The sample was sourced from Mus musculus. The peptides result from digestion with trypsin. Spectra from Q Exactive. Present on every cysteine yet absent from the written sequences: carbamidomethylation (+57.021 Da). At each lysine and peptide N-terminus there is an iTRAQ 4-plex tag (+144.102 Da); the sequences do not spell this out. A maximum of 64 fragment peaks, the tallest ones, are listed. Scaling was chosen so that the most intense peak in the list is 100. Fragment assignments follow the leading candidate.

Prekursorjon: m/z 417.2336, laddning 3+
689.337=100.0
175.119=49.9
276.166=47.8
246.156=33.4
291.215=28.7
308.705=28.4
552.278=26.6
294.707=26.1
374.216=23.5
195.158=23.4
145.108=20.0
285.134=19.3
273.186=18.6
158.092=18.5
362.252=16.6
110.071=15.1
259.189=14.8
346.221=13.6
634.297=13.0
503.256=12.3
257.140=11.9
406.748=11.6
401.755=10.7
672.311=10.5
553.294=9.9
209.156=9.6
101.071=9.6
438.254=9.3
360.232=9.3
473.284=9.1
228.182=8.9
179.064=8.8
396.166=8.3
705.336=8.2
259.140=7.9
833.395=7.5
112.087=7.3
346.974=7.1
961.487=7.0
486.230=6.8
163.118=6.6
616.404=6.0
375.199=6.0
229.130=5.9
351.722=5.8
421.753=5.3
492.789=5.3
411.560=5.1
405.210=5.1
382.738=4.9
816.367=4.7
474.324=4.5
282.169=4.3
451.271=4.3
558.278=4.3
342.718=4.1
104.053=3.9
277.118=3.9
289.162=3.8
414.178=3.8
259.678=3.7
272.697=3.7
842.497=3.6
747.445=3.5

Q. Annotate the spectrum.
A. y1 +R 175.119, y2 +A 246.156, y3 +E 375.199, y4 +Q 503.256, y5 +M 634.297, y6 +A 705.336, y7 +Q 833.395, b1^2 +K 209.156, b2^2 +Q 273.186, b3 +A 616.404, b3^2 308.705, b4 +M 747.445, b5^2 +Q 438.254, y1-NH3 158.092, y2-NH3 229.130, y4-NH3 486.230, y7-NH3 816.367, parent-NH3^3 411.560, immonium Q 101.071, immonium M 104.053, immonium R-NH3 112.087, intact tag 145.108

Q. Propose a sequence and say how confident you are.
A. KQAMQEAR [almost certain]

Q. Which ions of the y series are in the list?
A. y1, y2, y3, y4, y5, y6 and y7.

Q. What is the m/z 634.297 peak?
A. m/z 634.297 is y5: the last 5 residues (MQEAR), charge 1+.

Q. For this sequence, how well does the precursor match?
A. The expected m/z is 417.2357, making the error -5.0 ppm.

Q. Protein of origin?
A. Single-pass membrane and coiled-coil domain-containing protein 4 (Smco4, Q9JIS3), residues 20 to 27.